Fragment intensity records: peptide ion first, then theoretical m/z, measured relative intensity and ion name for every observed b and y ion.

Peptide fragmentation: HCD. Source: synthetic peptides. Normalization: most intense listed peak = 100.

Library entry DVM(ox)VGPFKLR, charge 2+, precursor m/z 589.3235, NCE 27
175.119 11 y1
215.103 17 b2
288.203 5 y2
359.224 2 y6(2+)
362.138 64 b3
408.758 6 y7(2+)
416.298 3 y3
461.206 7 b4
482.276 81 y8(2+)
518.228 7 b5
531.810 25 y9(2+)
660.419 33 y5
717.441 100 y6
816.509 56 y7
963.544 21 y8
1003.528 4 b9

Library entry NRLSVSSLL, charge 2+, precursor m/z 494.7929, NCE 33
132.102 55 y1
245.186 10 y2
271.151 3 b2
384.235 1 b3
437.771 100 y8(2+)
471.267 9 b4
570.336 11 b5
657.368 8 b6
744.400 63 b7
857.484 23 b8
874.536 13 y8

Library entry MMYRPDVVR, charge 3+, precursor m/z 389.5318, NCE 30
175.119 19 y1
263.088 1 b2
274.187 2 y2
293.171 2 y5(2+)
371.222 4 y6(2+)
373.256 17 y3
452.754 66 y7(2+)
488.283 2 y4
518.274 100 y8(2+)
585.336 25 y5

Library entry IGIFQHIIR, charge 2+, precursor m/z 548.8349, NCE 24
171.113 10 b2
175.119 20 y1
269.677 1 y4(2+)
284.197 21 b3
288.203 17 y2
401.287 13 y3
407.240 46 y6(2+)
431.265 6 b4
463.782 51 y7(2+)
492.293 100 y8(2+)
538.346 43 y4
559.324 5 b5
666.405 40 y5
696.383 9 b6
809.467 11 b7
813.473 68 y6
922.551 11 b8
926.557 7 y7
983.578 17 y8

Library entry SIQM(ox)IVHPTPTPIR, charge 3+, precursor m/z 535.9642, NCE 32
175.119 16 y1
201.123 26 b2
288.203 3 y2
292.182 8 y5(2+)
329.182 6 b3
385.256 9 y3
391.232 8 y7(2+)
459.761 19 y8(2+)
486.303 2 y4
509.296 5 y9(2+)
565.838 12 y10(2+)
583.356 36 y5
639.355 40 y11(2+)
684.404 7 y6
703.385 59 y12(2+)
781.457 100 y7
918.516 27 y8
1017.584 8 y9
1130.668 6 y10

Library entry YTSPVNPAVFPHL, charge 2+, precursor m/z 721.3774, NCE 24
132.102 4 y1
265.118 23 b2
269.161 18 y2
352.150 5 b3
366.214 33 y3
390.724 2 y7(2+)
447.745 4 y8(2+)
449.203 3 b4
497.279 1 y9(2+)
513.282 50 y4
545.806 100 y10(2+)
548.271 7 b5
589.322 97 y11(2+)
612.350 8 y5
639.846 4 y12(2+)
662.314 17 b6
683.388 5 y6
780.440 75 y7
830.404 3 b8
894.483 27 y8
929.473 13 b9
993.552 7 y9
1076.541 3 b10
1090.604 38 y10
1177.636 28 y11
1278.684 2 y12

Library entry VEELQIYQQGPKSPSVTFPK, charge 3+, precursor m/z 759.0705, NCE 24
147.113 13 y1
229.118 80 b2
244.166 23 y2
358.161 58 b3
391.234 5 y3
471.245 22 b4
572.822 8 y11(2+)
599.304 21 b5
636.851 11 y12(2+)
700.880 18 y13(2+)
712.388 12 b6
750.888 40 b13(2+)
782.412 100 y14(2+)
838.954 85 y15(2+)
902.983 94 y16(2+)
959.525 47 y17(2+)
1016.523 9 b18(2+)
1024.047 78 y18(2+)
1088.568 17 y19(2+)

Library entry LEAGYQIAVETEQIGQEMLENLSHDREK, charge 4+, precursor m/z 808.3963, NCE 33
147.113 1 y1
243.134 26 b2
314.171 5 b3
371.193 3 b4
432.257 12 y3
499.754 2 y8(2+)
534.256 8 b5
547.283 8 y4
564.276 3 y9(2+)
620.818 3 y10(2+)
662.314 25 b6
684.342 6 y5
686.338 9 y11(2+)
750.859 12 y12(2+)
771.374 16 y6
775.398 19 b7
814.888 9 y13(2+)
843.399 100 y14(2+)
846.436 19 b8
884.458 5 y7
899.941 37 y15(2+)
945.504 11 b9
963.971 21 y16(2+)
998.501 8 y8
1028.492 13 y17(2+)
1074.547 4 b10
1079.016 23 y18(2+)
1127.544 9 y9
1143.537 24 y19(2+)
1175.594 4 b11
1193.071 15 y20(2+)
1228.590 10 y21(2+)
1240.628 5 y10
1285.132 5 y22(2+)
1304.637 2 b12
1371.669 5 y11
1500.711 3 y12
1685.791 4 y14

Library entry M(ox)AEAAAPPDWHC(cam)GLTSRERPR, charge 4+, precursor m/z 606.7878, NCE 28
175.119 1 y1
219.080 20 b2
348.122 12 b3
419.159 4 b4
456.902 2 y11(3+)
490.197 3 b5
518.928 11 y12(3+)
536.305 1 y9(2+)
557.271 1 y13(3+)
561.234 4 b6
589.622 8 y14(3+)
621.973 100 y15(3+)
645.652 20 y16(3+)
669.331 6 y17(3+)
684.849 3 y11(2+)
693.010 11 y18(3+)
736.024 7 y19(3+)
777.889 7 y12(2+)
835.402 3 y13(2+)
883.929 21 y14(2+)
932.455 24 y15(2+)
967.974 2 y16(2+)
1003.492 2 y17(2+)
1039.011 1 y18(2+)

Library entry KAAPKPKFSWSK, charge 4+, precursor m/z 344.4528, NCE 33
147.113 43 y1
200.139 3 b2
234.145 100 y2
271.176 19 b3
293.829 4 y7(3+)
297.192 13 b6(2+)
368.229 8 b4
368.878 7 y9(3+)
391.713 8 y6(2+)
420.224 36 y3
440.240 30 y7(2+)
496.324 1 b5
504.287 6 y8(2+)
507.256 40 y4
552.814 3 y9(2+)
588.332 3 y10(2+)
593.377 4 b6
654.325 55 y5
782.420 30 y6
879.472 22 y7
1007.567 1 y8

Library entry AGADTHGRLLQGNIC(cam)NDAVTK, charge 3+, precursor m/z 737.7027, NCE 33
129.066 18 b2
147.113 34 y1
200.103 10 b3
248.160 100 y2
315.130 16 b4
347.229 17 y3
383.683 26 b8(2+)
416.178 7 b5
418.266 27 y4
440.225 25 b9(2+)
460.729 5 y8(2+)
496.767 27 b10(2+)
533.293 4 y5
553.237 13 b6
560.797 31 b11(2+)
589.307 20 b12(2+)
610.258 4 b7
646.329 66 b13(2+)
647.336 22 y6
702.871 28 b14(2+)
766.359 7 b8
782.886 16 b15(2+)
801.425 5 y14(2+)
807.367 46 y7
829.936 48 y15(2+)
839.908 7 b16(2+)
879.443 11 b9
897.421 75 b17(2+)
898.465 50 y16(2+)
920.451 11 y8
932.940 35 b18(2+)
948.989 20 y17(2+)
982.474 15 b19(2+)
992.527 21 b10
1006.503 17 y18(2+)
1034.494 6 y9
1042.021 6 y19(2+)
1070.532 3 y20(2+)
1091.515 24 y10
1120.586 14 b11
1177.607 6 b12
1219.574 7 y11
1291.650 8 b13
1404.734 6 b14

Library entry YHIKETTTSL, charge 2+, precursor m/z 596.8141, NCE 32
110.071 7 immonium H
132.102 20 y1
219.134 49 y2
301.130 100 b2
320.182 6 y3
386.703 2 b6(2+)
414.214 38 b3
437.227 2 b7(2+)
487.751 3 b8(2+)
515.282 20 y9(2+)
531.267 2 b9(2+)
542.309 3 b4
651.320 1 y6
671.351 6 b5
772.399 8 b6
779.415 15 y7
873.446 8 b7
892.499 25 y8
974.494 10 b8
1029.557 2 y9
1061.526 5 b9

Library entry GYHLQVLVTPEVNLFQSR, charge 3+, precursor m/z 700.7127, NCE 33
175.119 28 y1
262.151 20 y2
300.150 5 b5(2+)
358.151 30 b3
390.210 33 y3
406.227 17 b7(2+)
455.761 6 b8(2+)
471.235 24 b4
506.285 23 b9(2+)
537.278 98 y4
545.288 85 y9(2+)
595.812 21 y10(2+)
599.294 46 b5
619.332 4 b11(2+)
650.362 42 y5
668.867 8 b12(2+)
698.362 77 b6
764.405 100 y6
811.446 79 b7
863.473 60 y7
910.515 47 b8
992.516 29 y8
1011.562 34 b9
1089.569 97 y9
1190.616 22 y10

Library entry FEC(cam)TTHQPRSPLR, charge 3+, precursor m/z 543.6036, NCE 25
175.119 3 y1
277.118 19 b2
363.224 5 y6(2+)
427.254 7 y7(2+)
437.149 5 b3
495.783 10 y8(2+)
546.307 13 y9(2+)
596.831 28 y10(2+)
676.846 100 y11(2+)
727.846 4 b12(2+)
741.368 23 y12(2+)
776.303 1 b6
904.362 1 b7